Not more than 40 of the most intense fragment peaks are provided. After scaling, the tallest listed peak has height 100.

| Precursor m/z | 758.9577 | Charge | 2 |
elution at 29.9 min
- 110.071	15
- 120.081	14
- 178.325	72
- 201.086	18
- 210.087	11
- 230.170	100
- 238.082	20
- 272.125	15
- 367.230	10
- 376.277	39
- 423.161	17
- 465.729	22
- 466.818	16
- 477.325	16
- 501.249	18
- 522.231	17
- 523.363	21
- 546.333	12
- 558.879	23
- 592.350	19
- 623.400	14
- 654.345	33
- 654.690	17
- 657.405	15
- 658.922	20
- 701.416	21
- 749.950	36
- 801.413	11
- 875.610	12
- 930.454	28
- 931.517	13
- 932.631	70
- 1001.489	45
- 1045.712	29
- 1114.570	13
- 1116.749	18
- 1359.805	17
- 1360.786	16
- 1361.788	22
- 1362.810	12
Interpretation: EAAEALGAAK[TMT6plex]K[TMT6plex] (high)
Calculated monoisotopic mass: 1515.9026 Da | Intensity explained: 45% | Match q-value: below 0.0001 | Order taken from the database: E1-A2, A8-K10
Fragment matches: 201.086: b2+, 230.170: tag ion, 272.125: b3+, 376.277: y1+, 466.818: y5++, 523.363: y6++, 558.879: y7++, 623.400: y8++, 658.922: y9++, 749.950: precursor-H2O++, 875.610: y4+, 932.631: y5+, 1045.712: y6+, 1116.749: y7+

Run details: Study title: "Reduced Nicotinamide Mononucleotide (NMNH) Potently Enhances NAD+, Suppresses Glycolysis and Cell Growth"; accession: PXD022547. This one is from Homo sapiens. Sample conditions: material: cultured cells. The proteins underwent trypsin digestion. Acquired on Orbitrap Fusion Lumos with HCD.